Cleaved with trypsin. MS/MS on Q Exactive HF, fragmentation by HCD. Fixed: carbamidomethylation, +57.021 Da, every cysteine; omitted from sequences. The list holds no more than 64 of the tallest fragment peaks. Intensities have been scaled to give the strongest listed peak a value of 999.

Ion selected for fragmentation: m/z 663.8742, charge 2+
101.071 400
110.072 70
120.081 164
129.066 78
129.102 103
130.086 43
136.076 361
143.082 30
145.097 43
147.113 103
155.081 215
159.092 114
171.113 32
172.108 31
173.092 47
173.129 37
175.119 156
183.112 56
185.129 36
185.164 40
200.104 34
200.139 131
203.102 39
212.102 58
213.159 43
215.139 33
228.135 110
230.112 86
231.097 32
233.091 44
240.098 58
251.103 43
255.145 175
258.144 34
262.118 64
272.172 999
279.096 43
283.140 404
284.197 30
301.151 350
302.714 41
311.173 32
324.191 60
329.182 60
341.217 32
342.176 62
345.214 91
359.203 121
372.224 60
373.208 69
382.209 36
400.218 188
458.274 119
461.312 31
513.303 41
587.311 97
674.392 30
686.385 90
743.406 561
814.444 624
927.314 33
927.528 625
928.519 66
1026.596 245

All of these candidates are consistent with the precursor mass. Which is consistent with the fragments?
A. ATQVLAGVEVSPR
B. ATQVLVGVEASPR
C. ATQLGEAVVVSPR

Final answer: A, ATQVLAGVEVSPR.

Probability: 0.99
Peak identities:
m/z 272.172: y2
m/z 927.528: y9
m/z 814.444: y8
m/z 743.406: y7
m/z 283.140: b3-H2O
m/z 101.071: imm. Q
m/z 301.151: b3
m/z 1026.596: y10
m/z 155.081: b2-H2O
m/z 400.218: b4
m/z 255.145: y2-NH3
m/z 175.119: y1
m/z 200.139: internal QV-CO
m/z 359.203: y3
m/z 458.274: y4
m/z 228.135: internal QV
m/z 587.311: y5
m/z 686.385: y6
m/z 230.112: internal TQ
m/z 129.066: internal AG
m/z 342.176: y3-NH3
m/z 372.224: a4
m/z 329.182: internal TQV
m/z 212.102: internal TQ-H2O
m/z 173.092: b2
m/z 145.097: a2
m/z 213.159: internal VL
m/z 513.303: b5
m/z 185.164: internal VL-CO
m/z 382.209: b4-H2O
m/z 185.129: internal LA
m/z 341.217: internal QVL
m/z 311.173: internal TQV-H2O
m/z 284.197: internal VLA